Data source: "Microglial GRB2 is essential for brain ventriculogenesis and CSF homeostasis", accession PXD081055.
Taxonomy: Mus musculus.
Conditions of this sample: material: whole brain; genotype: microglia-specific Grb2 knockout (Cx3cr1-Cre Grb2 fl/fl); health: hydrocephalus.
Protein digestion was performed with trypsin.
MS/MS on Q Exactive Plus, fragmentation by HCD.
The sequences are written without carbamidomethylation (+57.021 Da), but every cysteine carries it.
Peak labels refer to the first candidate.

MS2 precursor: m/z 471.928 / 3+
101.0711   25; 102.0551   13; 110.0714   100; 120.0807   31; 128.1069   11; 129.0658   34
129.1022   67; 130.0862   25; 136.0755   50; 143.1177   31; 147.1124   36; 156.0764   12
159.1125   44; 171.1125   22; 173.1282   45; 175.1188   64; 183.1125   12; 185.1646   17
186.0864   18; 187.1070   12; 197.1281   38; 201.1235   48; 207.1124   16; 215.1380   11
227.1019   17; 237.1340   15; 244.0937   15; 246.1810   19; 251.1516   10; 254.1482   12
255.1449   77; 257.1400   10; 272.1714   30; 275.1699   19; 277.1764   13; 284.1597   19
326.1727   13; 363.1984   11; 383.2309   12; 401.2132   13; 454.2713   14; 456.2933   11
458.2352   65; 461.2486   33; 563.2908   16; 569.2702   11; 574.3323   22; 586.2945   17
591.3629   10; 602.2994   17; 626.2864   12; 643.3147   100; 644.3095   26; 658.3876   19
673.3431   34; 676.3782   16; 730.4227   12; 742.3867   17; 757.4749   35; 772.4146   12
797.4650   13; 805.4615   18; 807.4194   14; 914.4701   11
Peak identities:
ion	m/z
y1	175.1188
y3	401.2132
y4	458.2352
y5	586.2945
y6	643.3147
y7	742.3867
y9	914.4701
b2	201.1235
y5-NH3	569.2702
y6-NH3	626.2864
b2-H2O	183.1125
b3-H2O	284.1597
b4-H2O	383.2309
a2	173.1282
immonium Q	101.0711
immonium E	102.0551
Proposed peptides: {"VTTVVATVGQGPER": "99%"}
Chemical formula: C60H104N18O21
Monoisotopic mass: 1412.7623 Da
Share of listed intensity explained: 29%
Bonds covered: 8 of 13
Protein: Glycogen synthase kinase-3 alpha (Gsk3a, Q2NL51)
Location: 100-113
Order not shown by the fragments: V1-T2, T3-V5, A6-T7, P12-E13